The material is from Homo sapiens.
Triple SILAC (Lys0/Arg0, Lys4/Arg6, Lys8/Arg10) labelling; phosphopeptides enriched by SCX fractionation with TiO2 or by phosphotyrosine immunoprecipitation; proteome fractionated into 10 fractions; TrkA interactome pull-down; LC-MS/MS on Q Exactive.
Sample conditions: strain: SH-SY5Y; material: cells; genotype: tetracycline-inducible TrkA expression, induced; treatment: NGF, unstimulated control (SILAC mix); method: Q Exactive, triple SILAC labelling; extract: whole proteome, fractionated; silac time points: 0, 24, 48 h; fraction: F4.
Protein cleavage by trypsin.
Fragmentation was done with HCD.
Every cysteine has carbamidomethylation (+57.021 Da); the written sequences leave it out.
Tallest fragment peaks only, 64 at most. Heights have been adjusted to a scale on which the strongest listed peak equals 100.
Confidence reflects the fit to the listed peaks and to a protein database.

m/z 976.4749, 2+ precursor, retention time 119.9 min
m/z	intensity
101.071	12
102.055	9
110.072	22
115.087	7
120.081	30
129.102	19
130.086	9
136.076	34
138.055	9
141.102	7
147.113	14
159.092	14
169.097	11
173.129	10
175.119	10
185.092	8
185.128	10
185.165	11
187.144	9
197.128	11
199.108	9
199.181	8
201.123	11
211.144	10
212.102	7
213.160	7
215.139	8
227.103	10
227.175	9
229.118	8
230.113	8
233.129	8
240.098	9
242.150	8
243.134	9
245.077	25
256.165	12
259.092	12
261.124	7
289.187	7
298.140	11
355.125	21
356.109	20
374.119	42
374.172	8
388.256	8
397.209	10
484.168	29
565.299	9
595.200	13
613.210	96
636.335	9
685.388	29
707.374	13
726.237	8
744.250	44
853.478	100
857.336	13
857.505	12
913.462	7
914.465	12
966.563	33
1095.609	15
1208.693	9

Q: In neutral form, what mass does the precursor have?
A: 1950.935 Da, which is the difference m/z − 1.00728 multiplied by 2.

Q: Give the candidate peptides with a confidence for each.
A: (pyro)-QQDEEMLELPAPAEVAAK (prob. 0.99)

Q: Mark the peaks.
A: 853.48 = y9, 613.21 = b5, 744.25 = b6, 374.12 = internal-DEE, 966.56 = y10, 685.39 = y7, 484.17 = b4, 245.08 = internal-DE, 355.13 = b3, 356.11 = internal-DEE-H2O, 129.10 = y1-H2O, 1095.61 = y11, 147.11 = y1, 857.34 = b7, 595.20 = b5-H2O, 259.09 = internal-EE, 101.07 = immonium Q, 169.10 = internal-PA, 201.12 = y2-NH3, 298.14 = internal-PAE, 397.21 = internal-PAEV, 211.14 = internal-LP, 243.13 = internal-LE, 1208.69 = y12, 130.09 = y1-NH3, 240.10 = b2, 565.30 = internal-PAPAEV, 102.06 = immonium E, 229.12 = internal-EV, 388.26 = y4, 242.15 = internal-VAA, 374.17 = internal-EML, 726.24 = b6-H2O, 215.14 = internal-LE-CO, 212.10 = a2, 289.19 = y3, 141.10 = internal-PA-CO

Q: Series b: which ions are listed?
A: b2, b3, b4, b5, b6 and b7.

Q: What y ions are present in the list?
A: y1, y3, y4, y7, y9, y10, y11 and y12.

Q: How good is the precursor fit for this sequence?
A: Theoretical m/z = 976.4695, thus error = +5.5 ppm.

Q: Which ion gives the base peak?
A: Ion y9 is the peak at m/z 853.478: the last 9 residues (PAPAEVAAK), charge 1+.